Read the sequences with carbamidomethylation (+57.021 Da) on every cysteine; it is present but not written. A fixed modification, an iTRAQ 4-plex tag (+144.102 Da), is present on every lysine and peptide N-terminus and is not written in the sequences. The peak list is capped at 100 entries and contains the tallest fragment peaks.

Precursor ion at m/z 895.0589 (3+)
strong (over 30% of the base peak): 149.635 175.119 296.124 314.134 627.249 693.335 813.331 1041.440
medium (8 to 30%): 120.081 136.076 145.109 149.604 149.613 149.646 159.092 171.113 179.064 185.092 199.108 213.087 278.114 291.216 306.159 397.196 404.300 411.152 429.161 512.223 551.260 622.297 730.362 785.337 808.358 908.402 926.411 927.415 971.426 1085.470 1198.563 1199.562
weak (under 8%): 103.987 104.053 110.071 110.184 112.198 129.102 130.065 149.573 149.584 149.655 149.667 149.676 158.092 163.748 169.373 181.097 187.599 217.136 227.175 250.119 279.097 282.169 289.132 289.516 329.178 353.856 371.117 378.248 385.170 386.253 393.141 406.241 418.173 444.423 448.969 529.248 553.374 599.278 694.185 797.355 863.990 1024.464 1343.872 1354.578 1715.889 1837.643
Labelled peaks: 175.119 y_1 +R, 306.159 y_2 +M, 551.260 y_5 +SGT, 622.297 y_6 +A, 693.335 y_7 +A, 808.358 y_8 +D, 971.426 y_9 +Y, 1085.470 y_10 +N, 1198.563 y_11 +L, 282.169 b_1 +H, 397.196 b_2 +D, 512.223 b_3 +D, 627.249 b_4 +D, 813.331 b_5 +W, 926.411 b_6 +I, 1041.440 b_7 +D, 1354.578 b_10 +PTD, 158.092 y_1-NH3, 289.132 y_2-NH3, 927.415 y_17-NH3++, 908.402 b_6-H2O, 785.337 a_5, 171.113 internal PT-CO, 181.097 internal PT-H2O, 185.092 internal DP-CO, 199.108 internal PT, 213.087 internal DP, 250.119 internal NY-CO, 278.114 internal NY, 279.097 internal YD, 296.124 internal DPT-H2O, 314.134 internal DPT, 393.141 internal NYD, 429.161 internal DPTD, 104.053 imm. M, 110.071 imm. H, 136.076 imm. Y, 159.092 imm. W, 145.109 intact tag, 1199.562 y_11 isotope
Assignment: HDDDWIDPTDMLNYDAASGTMR
Reliability: confident, 99%
Mods: only the fixed ones
Monoisotopic mass: 2682.1448 Da
Matched intensity: 70%
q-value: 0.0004
Protein's organism: Mus musculus
Residues whose order the peaks leave open: P8-D10, S18-T20

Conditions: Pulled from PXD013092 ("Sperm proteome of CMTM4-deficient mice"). Origin (species): Mus musculus. Sample details: material: sperm; itraq mix: Cmtm4 knockout and wild type. The digest was prepared with trypsin. The instrument used was Q Exactive.